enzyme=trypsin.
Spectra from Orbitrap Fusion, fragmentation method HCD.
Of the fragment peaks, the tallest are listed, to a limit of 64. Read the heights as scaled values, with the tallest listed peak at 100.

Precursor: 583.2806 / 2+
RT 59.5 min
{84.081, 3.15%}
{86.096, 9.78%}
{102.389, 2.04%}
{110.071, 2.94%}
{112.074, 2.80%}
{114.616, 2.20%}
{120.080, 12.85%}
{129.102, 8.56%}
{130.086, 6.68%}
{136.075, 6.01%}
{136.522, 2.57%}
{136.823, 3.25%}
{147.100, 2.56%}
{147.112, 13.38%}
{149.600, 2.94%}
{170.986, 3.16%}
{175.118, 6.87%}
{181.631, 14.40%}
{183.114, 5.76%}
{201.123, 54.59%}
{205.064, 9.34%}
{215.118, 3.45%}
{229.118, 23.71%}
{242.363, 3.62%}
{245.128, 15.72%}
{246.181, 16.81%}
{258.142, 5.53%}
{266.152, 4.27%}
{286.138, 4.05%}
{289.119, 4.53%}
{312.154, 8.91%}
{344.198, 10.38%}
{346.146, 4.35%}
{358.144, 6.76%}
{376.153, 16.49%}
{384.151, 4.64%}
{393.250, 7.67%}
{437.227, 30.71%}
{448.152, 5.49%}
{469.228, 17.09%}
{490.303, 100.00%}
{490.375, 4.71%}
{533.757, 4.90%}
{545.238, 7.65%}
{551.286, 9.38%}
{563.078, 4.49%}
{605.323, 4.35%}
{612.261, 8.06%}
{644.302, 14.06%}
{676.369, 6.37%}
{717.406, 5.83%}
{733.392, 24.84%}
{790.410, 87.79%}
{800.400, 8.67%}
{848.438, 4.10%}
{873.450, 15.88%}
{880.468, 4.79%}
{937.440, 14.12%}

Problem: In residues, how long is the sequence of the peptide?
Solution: 11 residues in total.

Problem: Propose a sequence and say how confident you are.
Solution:
#1 DLM(ox)GGADPFVK, 0.99

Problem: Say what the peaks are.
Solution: 490.303: y4; 790.410: y8; 201.123: a2; 437.227: y9-CH4SO^2; 733.392: y7; 229.118: b2; 469.228: y9^2; 246.181: y2; 376.153: b3; 873.450: y9-CH4SO; 245.128: internal PF; 937.440: y9; 147.112: y1; 120.080: immonium F; 344.198: internal PFV; 86.096: immonium L/I; 551.286: prec-CH4SO^2; 205.064: internal M(ox)G; 312.154: b3-CH4SO; 129.102: y1-H2O; 612.261: b7-CH4SO; 393.250: y3; 358.144: b3-H2O; 130.086: y1-NH3; 676.369: y6; 605.323: y5; 84.081: immonium K-NH3

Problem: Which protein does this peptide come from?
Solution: Synaptotagmin-1 (SYT1, Q9SKR2), residues 276 to 286; the same sequence is also encoded elsewhere (other genes: 3).

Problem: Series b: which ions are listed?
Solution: b2 and b3.

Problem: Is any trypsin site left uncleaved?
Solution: There are none.

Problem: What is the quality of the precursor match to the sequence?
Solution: Error in ppm: -1.6 (calculated m/z 583.2815).